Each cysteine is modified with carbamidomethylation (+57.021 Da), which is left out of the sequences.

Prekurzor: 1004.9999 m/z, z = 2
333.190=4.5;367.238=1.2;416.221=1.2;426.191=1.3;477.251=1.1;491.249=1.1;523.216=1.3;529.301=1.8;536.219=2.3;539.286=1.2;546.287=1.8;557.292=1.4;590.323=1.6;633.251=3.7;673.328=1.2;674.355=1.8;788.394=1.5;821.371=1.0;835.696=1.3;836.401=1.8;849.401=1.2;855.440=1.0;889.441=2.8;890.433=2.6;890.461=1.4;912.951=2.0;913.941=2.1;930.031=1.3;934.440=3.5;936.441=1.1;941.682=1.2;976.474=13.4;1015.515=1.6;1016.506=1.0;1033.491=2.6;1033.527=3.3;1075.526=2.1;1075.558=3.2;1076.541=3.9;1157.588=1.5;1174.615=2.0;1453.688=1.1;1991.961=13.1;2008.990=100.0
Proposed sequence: LAN[Deamidated]GSIDYVVSTNQNVASR
Estimated probability: 95%
Other candidates: none found
Explained intensity: 74% | Backbone bonds with an ion: 10 of 18 | Precursor neutral mass: 2007.985 Da
Marked peaks:
y3	333.190
b5-H2O	426.191
internal IDYV	491.249
a6	529.301
b6-H2O	539.286
b6	557.292
y6	674.355
y7	788.394
y16²⁺	855.440
y8	889.441
y17²⁺	912.951
b9	934.440
y9	976.474
b10-H2O	1015.515
b10-NH3	1016.506
b10	1033.527
y10	1075.558
y11-NH3	1157.588
y11	1174.615
precursor	2008.990

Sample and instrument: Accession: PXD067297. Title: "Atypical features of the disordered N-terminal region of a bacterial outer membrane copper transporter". The sample was taken from Caulobacter vibrioides NA1000. Sample details: strain: NA1000; medium: PYE. Protein cleavage by trypsin. The data come from timsTOF Pro.